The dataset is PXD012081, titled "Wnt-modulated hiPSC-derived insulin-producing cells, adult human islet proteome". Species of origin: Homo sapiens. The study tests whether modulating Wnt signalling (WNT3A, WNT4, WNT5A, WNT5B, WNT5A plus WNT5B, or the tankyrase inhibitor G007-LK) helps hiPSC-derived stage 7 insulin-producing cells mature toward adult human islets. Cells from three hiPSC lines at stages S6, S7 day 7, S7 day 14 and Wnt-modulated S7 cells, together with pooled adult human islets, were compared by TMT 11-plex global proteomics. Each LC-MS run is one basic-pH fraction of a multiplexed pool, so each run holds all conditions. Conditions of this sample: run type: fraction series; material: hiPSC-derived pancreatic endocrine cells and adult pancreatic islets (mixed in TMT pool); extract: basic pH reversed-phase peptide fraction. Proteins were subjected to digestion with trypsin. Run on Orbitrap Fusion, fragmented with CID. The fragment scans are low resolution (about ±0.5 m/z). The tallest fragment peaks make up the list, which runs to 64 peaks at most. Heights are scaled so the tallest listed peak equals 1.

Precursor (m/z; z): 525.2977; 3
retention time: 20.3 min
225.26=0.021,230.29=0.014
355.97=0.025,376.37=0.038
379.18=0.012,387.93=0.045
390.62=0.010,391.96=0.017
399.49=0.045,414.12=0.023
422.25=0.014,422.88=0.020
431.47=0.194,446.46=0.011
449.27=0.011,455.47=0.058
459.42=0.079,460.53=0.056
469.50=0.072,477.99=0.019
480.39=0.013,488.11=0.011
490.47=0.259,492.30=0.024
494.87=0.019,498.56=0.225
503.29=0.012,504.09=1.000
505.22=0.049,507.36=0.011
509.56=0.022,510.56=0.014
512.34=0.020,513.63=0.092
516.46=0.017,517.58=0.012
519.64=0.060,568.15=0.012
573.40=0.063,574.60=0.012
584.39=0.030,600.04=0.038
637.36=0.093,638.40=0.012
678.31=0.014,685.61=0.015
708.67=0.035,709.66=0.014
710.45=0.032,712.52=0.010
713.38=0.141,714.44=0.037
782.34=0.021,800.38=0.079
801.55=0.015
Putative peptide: [TMT6plex]-ALVAESHNM[Oxidation]K[TMT6plex], near certain
Modified residues: a TMT 6/10/11-plex tag on the N-terminus, oxidation on M9 and a TMT 6/10/11-plex tag on K10 | Elemental formula: C62[13C]8H118N16[15N]2O20S | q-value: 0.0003 | Species: Homo sapiens | Order taken from the database: A1-V3, N8-M9
Fragment matches:
376.37,y1
431.47,y5(2+)
469.50,b7(2+)
513.63,b3
584.39,b4
600.04,b9(2+)
637.36,y3
638.40,y3 iso1
713.38,b5
714.44,b5 iso1
800.38,b6
801.55,b6 iso1